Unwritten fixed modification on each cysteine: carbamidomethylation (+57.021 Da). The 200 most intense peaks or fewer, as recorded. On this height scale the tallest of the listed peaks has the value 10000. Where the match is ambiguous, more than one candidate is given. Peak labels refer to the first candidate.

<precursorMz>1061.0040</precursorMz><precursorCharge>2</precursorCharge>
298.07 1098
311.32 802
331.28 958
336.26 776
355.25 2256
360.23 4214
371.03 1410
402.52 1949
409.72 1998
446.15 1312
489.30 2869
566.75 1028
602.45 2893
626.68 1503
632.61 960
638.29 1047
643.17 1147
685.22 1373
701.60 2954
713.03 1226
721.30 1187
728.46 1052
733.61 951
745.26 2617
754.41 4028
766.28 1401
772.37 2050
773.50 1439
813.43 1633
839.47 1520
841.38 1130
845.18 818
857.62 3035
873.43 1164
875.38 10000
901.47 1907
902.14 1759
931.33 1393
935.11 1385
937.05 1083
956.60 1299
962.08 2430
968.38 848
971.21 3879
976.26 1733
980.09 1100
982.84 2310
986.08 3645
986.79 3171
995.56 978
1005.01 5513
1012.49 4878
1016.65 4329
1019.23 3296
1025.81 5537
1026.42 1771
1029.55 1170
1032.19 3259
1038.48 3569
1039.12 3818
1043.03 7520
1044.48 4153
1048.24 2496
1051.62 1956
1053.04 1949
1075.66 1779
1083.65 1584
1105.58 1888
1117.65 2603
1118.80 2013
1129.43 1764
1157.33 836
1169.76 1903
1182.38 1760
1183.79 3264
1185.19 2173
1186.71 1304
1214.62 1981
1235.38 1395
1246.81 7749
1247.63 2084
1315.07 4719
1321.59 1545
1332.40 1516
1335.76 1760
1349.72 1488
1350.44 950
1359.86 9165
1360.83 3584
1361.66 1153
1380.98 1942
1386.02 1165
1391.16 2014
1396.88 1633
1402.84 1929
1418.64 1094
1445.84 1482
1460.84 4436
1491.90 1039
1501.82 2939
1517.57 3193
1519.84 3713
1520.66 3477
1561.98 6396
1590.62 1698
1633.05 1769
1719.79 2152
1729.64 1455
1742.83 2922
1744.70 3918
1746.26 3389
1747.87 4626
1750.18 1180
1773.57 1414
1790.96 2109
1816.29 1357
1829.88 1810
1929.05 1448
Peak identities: y3 (331.28); y4 (402.52); b4 (489.30); y6 (602.45); y7 (701.60); b7-NH3 (745.26); b8-H2O (857.62); b8 (875.38); y9 (901.47); y10 (1016.65); b10 (1105.58); y11 (1117.65); y11 13C (1118.80); y12 (1246.81); y12 13C (1247.63); b12 (1349.72); y13 (1359.86); y13 13C (1360.83); b13-H2O (1402.84); y14 (1460.84); b14-H2O (1501.82); b14 (1519.84); b14 13C (1520.66); y15 (1561.98); y16 (1633.05); b16 (1719.79); y17 (1747.87); b17 (1790.96)
Putative peptide: NCVDATTLETDEAVAEAALK
Est. probability: 99%
Calculated mass: 2119.9943 Da

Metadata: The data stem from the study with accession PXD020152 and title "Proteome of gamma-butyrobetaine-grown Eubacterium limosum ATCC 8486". The sample was sourced from Eubacterium limosum. The sample: strain: ATCC 8486; genome: CP019962.1; material: cells; treatment: gamma-butyrobetaine as growth substrate; dose: 50 mM; medium: defined anaerobic low salt medium. The digesting enzyme was trypsin. Instrument of acquisition: Orbitrap Fusion. Fragment masses are of low resolution, good to about 0.5 m/z.